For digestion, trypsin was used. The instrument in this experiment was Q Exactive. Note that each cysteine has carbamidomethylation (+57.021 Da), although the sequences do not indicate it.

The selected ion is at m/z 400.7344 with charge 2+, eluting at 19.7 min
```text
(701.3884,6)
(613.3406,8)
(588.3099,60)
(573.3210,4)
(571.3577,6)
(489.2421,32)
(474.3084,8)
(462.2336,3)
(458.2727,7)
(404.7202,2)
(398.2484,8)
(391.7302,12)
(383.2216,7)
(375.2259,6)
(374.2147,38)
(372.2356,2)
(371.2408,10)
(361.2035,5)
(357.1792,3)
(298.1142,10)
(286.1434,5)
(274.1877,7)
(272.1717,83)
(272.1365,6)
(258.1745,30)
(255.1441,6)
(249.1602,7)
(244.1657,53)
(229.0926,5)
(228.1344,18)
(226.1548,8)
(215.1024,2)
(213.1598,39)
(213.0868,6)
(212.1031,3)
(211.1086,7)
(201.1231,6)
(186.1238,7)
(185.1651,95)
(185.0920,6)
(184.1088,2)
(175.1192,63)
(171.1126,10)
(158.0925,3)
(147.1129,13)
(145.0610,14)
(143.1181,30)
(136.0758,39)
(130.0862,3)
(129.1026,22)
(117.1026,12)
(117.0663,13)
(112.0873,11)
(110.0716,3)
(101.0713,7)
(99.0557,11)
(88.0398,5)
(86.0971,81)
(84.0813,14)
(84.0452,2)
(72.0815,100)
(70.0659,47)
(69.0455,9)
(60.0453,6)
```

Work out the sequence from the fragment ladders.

The uncharged mass of the precursor at m/z 400.7344 (2+) is 799.454 Da.

y ladder from the C-terminus, baseline water + proton = 19.018:
y1 175.1192: +156.1014 = R
y3 374.2147: +199.0955 = a gap consistent with A + Q
y4 489.2421: +115.0274 = D
y5 588.3099: +99.0678 = V
y6 701.3884: +113.0785 = L/I
From the final y ion to the full peptide (MH+): 99.07 = V

Partial sequence: VLVD(199.0955 Da)R. I and L are not distinguished.

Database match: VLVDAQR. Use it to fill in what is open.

- AQ: calculated 199.096, observed 199.0955
Peptide mass: 799.455 Da (calculated).

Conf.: 99%
Fragment assignments: 72.0815 Imm-V | 185.1651 a(2) | 86.0971 Imm-L/I | 175.1192 y(1) | 588.3099 y(5) | 213.1598 b(2) | 374.2147 y(3) | 489.2421 y(4) | 391.7302 precursor-H2O²⁺ | 112.0873 Imm-R-NH3 | 101.0713 Imm-Q | 701.3884 y(6) | 286.1434 y(5)-NH3²⁺ | 88.0398 Imm-D | 158.0925 y(1)-NH3 | 84.0452 Imm-Q-NH3 | 215.1024 int(VD)